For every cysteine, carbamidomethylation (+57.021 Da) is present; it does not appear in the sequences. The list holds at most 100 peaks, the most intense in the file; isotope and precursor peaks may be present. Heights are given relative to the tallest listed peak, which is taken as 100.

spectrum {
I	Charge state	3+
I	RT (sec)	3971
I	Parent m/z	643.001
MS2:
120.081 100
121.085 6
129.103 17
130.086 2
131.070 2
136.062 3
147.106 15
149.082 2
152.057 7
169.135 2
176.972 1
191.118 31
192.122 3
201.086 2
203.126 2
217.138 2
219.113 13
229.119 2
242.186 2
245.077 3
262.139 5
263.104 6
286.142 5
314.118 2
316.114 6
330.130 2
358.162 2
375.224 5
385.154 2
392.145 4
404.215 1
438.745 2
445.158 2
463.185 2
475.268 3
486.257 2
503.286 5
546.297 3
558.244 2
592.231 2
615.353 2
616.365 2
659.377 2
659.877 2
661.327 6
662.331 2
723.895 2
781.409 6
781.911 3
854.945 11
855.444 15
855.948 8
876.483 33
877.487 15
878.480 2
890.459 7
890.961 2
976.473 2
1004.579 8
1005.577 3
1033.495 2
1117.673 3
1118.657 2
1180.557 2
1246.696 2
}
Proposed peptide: FAFDEAELKPYLQLDK 99%
Theoretical neutral mass: 1925.9775 Da
Intensity explained: 83%
Cleavages seen: 13 of 15
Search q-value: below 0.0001
Organism: Brucella abortus
Measured neutral mass: 1925.981 Da
Residues the ladder does not order: P10-Y11, D15-K16
Peak identities: 120.081 = imm(F), 121.085 = imm(F) isotope, 129.103 = y1-H2O, 130.086 = y1-NH3, 191.118 = a2, 192.122 = a2 isotope, 201.086 = internal EA, 219.113 = b2, 229.119 = internal LD, 242.186 = internal LK, 245.077 = internal DE, 262.139 = y2, 263.104 = internal FD, 316.114 = internal DEA, 330.130 = internal EAE, 375.224 = y3, 392.145 = internal FDE, 438.745 = y7²⁺, 445.158 = internal DEAE, 463.185 = internal AFDE, 486.257 = y4-NH3, 503.286 = y4, 615.353 = internal PYLQL, 616.365 = y5, 659.377 = y11²⁺, 659.877 = y11²⁺ isotope, 723.895 = y12²⁺, 781.409 = y13²⁺, 781.911 = y13²⁺ isotope, 854.945 = y14²⁺, 855.444 = y14²⁺ isotope, 855.948 = y14²⁺ 2nd isotope, 876.483 = y7, 877.487 = y7 isotope, 890.459 = y15²⁺, 890.961 = y15²⁺ isotope, 1004.579 = y8, 1005.577 = y8 isotope, 1033.495 = b9-H2O, 1117.673 = y9, 1246.696 = y10
Looks chimeric with: EMAAFAQFGSDLDAATQR, 3+, precursor 643.63. Ions: 546.297 = y5, 661.327 = y6, 976.473 = y9, 1180.557 = y11

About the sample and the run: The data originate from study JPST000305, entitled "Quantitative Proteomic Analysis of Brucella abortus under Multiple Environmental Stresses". Organism: Brucella abortus. Recorded for this sample: strain: 104-M; material: cells. For digestion, trypsin was used. MS/MS acquired on Q Exactive.